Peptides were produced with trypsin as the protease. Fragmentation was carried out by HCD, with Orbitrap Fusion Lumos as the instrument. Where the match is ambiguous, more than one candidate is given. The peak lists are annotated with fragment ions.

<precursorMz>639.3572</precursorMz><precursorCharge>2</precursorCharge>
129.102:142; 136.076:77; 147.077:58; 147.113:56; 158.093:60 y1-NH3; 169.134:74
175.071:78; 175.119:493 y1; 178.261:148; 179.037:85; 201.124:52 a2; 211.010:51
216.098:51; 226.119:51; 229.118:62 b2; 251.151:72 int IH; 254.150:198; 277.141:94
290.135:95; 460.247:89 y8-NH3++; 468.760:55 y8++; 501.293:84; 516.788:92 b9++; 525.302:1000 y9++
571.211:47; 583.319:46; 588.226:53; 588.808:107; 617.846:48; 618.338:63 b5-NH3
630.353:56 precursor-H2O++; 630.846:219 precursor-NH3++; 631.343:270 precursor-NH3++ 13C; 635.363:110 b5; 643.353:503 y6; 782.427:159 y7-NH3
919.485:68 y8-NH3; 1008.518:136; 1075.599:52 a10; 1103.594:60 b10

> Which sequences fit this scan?
IDIHRPAQTAR [near certain, 99%]